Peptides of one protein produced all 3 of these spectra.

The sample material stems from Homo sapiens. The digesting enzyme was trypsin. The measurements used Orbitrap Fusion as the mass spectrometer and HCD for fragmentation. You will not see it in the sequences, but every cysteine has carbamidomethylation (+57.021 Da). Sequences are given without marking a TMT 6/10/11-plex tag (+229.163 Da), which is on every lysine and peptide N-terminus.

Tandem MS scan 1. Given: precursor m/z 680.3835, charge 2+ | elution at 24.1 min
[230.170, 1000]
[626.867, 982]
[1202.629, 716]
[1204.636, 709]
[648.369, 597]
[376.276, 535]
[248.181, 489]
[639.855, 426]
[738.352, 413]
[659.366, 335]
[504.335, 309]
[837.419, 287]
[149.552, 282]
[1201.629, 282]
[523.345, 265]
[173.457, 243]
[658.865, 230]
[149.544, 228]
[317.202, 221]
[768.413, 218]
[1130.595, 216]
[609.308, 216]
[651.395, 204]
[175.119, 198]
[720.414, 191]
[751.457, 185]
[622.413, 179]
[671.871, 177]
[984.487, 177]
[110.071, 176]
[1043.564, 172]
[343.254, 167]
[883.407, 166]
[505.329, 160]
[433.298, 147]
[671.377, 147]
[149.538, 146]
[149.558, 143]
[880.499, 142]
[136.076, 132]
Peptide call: SYEEVFK (99%)
Peak identities:
  136.076 imm Y
  230.170 whole tag
  317.202 b(1)
  376.276 y(1)
  523.345 y(2)
  609.308 b(3)
  622.413 y(3)
  671.377 prec-H2O 2+
  671.871 prec-NH3 2+
  738.352 b(4)
  751.457 y(4)
  837.419 b(5)
  880.499 y(5)
  984.487 b(6)
  1043.564 y(6)

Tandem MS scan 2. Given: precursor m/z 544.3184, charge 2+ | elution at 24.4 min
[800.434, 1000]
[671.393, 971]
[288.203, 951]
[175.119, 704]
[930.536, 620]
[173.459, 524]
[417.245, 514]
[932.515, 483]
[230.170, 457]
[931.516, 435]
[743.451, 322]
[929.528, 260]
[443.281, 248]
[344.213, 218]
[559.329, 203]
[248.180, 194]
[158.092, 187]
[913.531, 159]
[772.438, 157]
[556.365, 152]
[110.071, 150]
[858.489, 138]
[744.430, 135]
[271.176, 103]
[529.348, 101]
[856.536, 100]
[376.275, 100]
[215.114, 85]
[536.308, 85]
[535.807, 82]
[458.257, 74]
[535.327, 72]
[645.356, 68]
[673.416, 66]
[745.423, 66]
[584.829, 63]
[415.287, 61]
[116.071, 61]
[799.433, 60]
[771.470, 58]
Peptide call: NVLDELR (99%)
Peak identities:
  158.092 y(1)-NH3
  175.119 y(1)
  230.170 whole tag
  271.176 y(2)-NH3
  288.203 y(2)
  344.213 b(1)
  415.287 a(2)
  417.245 y(3)
  443.281 b(2)
  535.807 prec-NH3 2+
  536.308 prec-NH3 2+ isotope
  556.365 b(3)
  645.356 y(5)
  671.393 b(4)
  744.430 y(6)
  772.438 a(5)
  800.434 b(5)

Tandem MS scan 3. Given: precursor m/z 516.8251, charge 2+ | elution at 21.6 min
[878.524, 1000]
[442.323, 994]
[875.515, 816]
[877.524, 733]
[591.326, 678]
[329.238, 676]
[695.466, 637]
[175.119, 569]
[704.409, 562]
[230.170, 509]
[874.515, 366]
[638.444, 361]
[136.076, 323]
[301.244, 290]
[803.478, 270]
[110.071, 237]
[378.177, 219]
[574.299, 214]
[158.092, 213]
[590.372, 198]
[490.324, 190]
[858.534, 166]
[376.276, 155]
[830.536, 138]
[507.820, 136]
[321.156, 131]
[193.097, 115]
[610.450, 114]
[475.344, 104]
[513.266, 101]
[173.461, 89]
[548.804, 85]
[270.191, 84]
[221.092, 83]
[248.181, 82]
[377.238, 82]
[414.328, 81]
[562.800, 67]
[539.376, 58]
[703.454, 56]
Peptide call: VIPVGYR (99%)
Peak identities:
  136.076 imm Y
  158.092 y(1)-NH3
  175.119 y(1)
  193.097 internal GY-CO
  221.092 internal GY
  230.170 whole tag
  301.244 a(1)
  321.156 y(2)-NH3
  329.238 b(1)
  378.177 y(3)-NH3
  414.328 a(2)
  442.323 b(2)
  507.820 prec-H2O 2+
  539.376 b(3)
  574.299 y(5)-NH3
  591.326 y(5)
  610.450 a(4)
  638.444 b(4)
  695.466 b(5)
  704.409 y(6)
  830.536 a(6)
  858.534 b(6)

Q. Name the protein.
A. EF-hand domain-containing family member B (EFHB, Q8N7U6).

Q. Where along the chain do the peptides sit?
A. VIPVGYR (267-273), SYEEVFK (405-411), NVLDELR (816-822).

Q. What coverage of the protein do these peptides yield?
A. The peptides include 21 of the 833 residues of the protein (3%).